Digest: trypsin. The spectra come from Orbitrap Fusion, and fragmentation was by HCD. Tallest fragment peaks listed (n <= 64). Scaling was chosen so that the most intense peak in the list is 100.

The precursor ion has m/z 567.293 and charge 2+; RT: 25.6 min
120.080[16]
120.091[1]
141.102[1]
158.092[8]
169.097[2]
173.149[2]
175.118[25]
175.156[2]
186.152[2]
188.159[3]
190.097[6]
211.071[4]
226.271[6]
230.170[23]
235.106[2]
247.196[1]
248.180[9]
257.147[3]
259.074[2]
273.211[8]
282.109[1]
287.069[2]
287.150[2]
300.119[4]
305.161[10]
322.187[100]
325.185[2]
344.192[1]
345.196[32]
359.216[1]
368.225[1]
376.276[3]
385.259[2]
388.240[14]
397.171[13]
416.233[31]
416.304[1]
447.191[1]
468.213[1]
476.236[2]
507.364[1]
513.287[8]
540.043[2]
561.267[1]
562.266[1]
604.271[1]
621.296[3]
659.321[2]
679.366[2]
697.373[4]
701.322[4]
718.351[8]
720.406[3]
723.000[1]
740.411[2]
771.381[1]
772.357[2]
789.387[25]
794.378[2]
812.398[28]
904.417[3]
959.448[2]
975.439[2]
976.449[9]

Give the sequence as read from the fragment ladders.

The neutral mass is 1132.571 Da for the 2+ precursor at m/z 567.293.

y series, read from the C-terminus, beginning at water plus a proton (19.018):
y1 175.118: +156.100 = R
y2 322.187: +147.069 = F
y 621.296: +299.109 = an unread stretch
y 718.351: +97.055 = P
y 789.387: +71.036 = A
End of the y ladder to MH+: 344.19 = D with the terminal +229.16

In the b series, reading runs from the N-terminus and begins at a proton (1.007):
b1 345.196: +344.189 = D with the terminal +229.16
b2 416.233: +71.037 = A
b3 513.287: +97.054 = P
b5 697.373: +184.086 = a gap (could be P + S, in either order)
b6 812.398: +115.025 = D
The gap from the last b ion to the whole peptide (MH+, less water) is 303.17, which corresponds to a gap (could be F + R, in either order)

Result: (+229.16)-DAP(184.086 Da)DFR, incomplete where a mass is shown.

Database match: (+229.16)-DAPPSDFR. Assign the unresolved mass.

184.086: PS, 184.085 by calculation
Calculated mass 1132.572 Da; observed 1132.571 Da.

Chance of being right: 0.99
Fragment matches:
y1 175.118
y2 322.187
y5 621.296
y6 718.351
y7 789.387
b1 345.196
b2 416.233
b3 513.287
b5 697.373
b6 812.398
y1-NH3 158.092
y2-NH3 305.161
y5-NH3 604.271
y6-NH3 701.322
y7-H2O 771.381
y7-NH3 772.357
b5-H2O 679.366
a2 388.240
int AP-CO 141.102
int AP 169.097
int PSD-H2O 282.109
int PSD 300.119
int PPSD 397.171
immonium F 120.080
intact tag 230.170